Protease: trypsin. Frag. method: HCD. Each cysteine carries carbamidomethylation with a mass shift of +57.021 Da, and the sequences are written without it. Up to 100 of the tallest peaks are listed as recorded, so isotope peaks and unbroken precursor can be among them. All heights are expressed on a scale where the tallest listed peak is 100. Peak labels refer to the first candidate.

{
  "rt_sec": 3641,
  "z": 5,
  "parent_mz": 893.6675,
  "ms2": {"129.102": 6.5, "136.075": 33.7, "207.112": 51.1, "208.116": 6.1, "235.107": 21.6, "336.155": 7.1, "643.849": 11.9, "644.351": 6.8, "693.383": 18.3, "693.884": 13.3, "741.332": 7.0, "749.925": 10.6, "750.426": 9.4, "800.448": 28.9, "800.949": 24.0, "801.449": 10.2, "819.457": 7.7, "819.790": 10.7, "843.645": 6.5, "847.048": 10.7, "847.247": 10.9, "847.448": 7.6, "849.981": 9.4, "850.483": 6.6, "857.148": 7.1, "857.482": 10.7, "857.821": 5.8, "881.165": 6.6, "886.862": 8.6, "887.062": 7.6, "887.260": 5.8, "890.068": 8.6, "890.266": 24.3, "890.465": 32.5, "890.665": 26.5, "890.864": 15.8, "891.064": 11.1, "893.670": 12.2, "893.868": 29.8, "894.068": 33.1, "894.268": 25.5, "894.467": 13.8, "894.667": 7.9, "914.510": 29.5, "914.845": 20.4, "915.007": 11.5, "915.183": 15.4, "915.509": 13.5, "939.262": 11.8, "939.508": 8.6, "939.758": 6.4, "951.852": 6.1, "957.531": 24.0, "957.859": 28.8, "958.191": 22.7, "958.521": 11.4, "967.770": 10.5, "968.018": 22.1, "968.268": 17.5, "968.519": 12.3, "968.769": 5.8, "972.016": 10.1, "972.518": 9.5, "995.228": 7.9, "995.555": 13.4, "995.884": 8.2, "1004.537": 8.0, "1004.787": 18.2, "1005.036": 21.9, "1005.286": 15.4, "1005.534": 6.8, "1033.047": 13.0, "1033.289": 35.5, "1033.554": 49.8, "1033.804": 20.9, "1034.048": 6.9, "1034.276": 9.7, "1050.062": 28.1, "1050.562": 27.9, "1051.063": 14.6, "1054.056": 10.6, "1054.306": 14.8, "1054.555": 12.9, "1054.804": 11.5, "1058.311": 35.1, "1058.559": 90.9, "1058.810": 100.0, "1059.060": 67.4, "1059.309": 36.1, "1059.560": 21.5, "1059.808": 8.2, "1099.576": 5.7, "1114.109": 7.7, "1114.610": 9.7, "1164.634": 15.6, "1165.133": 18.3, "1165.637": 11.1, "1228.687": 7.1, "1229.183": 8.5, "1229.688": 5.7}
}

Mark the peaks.
imm Y 136.075, a2 207.112, a2 M+1 208.116, b2 235.107, b3 336.155, y11^2 643.849, y11^2 M+1 644.351, y12^2 693.383, y12^2 M+1 693.884, b13^2 741.332, y13^2 749.925, y13^2 M+1 750.426, y14^2 800.448, y14^2 M+1 800.949, y14^2 M+2 801.449, y22^3 819.457, y22^3 M+1 819.790, y15^2 849.981, y15^2 M+1 850.483, y23^3 857.148, y23^3 M+1 857.482, y23^3 M+2 857.821, p-18^5 890.068, p-17^5 890.266, p-17^5 M+1 890.465, p-17^5 M+2 890.665, p-17^5 M+3 890.864, p^5 893.670, p^5 M+1 893.868, p^5 M+2 894.068, p^5 M+3 894.268, y16^2 914.510, y16^2 M+1 915.007, y16^2 M+2 915.509, y26^3 957.531, y26^3 M+1 957.859, y26^3 M+2 958.191, y26^3 M+3 958.521, y17^2 972.016, y17^2 M+1 972.518, y27^3 995.228, y27^3 M+1 995.555, y27^3 M+2 995.884, y19^2 1050.062, y19^2 M+1 1050.562, y19^2 M+2 1051.063, y20^2 1114.109, y20^2 M+1 1114.610, y21^2 1164.634, y21^2 M+1 1165.133, y21^2 M+2 1165.637, y22^2 1228.687, y22^2 M+1 1229.183, y22^2 M+2 1229.688

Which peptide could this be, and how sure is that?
{"AYTNFDAERDALNIETAIKTKGVDEVTIVNILTNRSNAQR": "confident"}

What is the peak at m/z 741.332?
The peak at m/z 741.332 is the ion b13^2, which here means the first 13 residues (AYTNFDAERDALN), charge 2+.

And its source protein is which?
Annexin A2 (ANXA2, P07355), residues 29 to 68.

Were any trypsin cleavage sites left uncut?
Missed after R9, K19, K21 and R35; count 4.

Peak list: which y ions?
y11, y12, y13, y14, y15, y16, y17, y19, y20, y21, y22, y23, y26 and y27.